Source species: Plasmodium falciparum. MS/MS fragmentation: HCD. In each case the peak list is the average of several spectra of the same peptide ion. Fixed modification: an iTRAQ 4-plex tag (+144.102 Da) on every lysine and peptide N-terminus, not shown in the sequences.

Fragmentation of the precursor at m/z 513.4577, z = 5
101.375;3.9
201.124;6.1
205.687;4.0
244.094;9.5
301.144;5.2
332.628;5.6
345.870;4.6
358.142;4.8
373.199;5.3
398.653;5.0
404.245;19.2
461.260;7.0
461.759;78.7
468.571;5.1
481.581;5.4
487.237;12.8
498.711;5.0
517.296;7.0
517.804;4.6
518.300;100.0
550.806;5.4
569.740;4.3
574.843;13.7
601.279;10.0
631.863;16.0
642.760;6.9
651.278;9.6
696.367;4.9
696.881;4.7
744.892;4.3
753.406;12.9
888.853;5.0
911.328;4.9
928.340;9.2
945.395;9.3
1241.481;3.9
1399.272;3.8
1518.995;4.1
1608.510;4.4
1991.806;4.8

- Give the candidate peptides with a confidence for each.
  NNNNNDDINENIIDDEKK (0.99)

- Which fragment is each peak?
  404.245 -> y4++, 461.759 -> y5++, 518.300 -> y6++, 345.870 -> y6+++, 574.843 -> y7++, 631.863 -> y8++, 753.406 -> y10++, 373.199 -> b2+, 487.237 -> b3+, 601.279 -> b4+, 744.892 -> y10-NH3++, 928.340 -> b7-NH3+, 244.094 -> internal NE, 358.142 -> internal NEN

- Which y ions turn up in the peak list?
  y4, y5, y6, y7, y8 and y10.

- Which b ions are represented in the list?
  b2, b3 and b4.

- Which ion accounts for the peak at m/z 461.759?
  For m/z 461.759, the assignment is y5++: the last 5 residues (DDEKK), charge 2+.